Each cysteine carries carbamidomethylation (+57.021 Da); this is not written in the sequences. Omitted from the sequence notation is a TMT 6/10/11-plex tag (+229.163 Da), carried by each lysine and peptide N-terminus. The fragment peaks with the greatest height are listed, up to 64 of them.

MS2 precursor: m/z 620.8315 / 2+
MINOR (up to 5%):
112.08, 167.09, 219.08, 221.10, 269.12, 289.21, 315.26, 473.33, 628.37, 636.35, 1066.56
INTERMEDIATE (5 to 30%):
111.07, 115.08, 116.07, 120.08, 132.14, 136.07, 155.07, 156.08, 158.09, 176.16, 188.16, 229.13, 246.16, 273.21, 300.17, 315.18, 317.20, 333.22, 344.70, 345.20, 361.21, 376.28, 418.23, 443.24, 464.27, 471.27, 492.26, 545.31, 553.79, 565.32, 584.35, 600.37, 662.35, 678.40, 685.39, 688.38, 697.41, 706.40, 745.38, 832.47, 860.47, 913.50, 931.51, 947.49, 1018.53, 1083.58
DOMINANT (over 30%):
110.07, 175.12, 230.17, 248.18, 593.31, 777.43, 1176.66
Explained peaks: {"175.12": "y1", "246.16": "y2", "345.20": "b1", "492.26": "b2", "593.31": "b3", "706.40": "b4", "777.43": "b5", "158.09": "y1-NH3", "229.13": "y2-NH3", "300.17": "y3-NH3", "471.27": "y5-CH4SO", "584.35": "y6-CH4SO", "832.47": "y8-CH4SO", "688.38": "b4-H2O", "860.47": "b6-CH4SO", "931.51": "b7-CH4SO", "317.20": "a1", "464.27": "a2", "565.32": "a3", "678.40": "a4", "230.17": "tag ion"}
ID: DFTLAM[Oxidation]AAR [confident, 99%]
Chemical formula: C51[13C]4H90N13[15N]O16S | Calculated monoisotopic mass: 1239.6484 Da | Precursor mass error: -0.0 ppm | Intensity explained: 43% | Bonds covered: 7 of 8 | Measured neutral mass: 1239.648 Da | Order not shown by the fragments: M6-A7

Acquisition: Material from Homo sapiens was analysed. Conditions of this sample: material: secretome (cell culture supernatant). Protease: trypsin. MS/MS acquired on Q Exactive.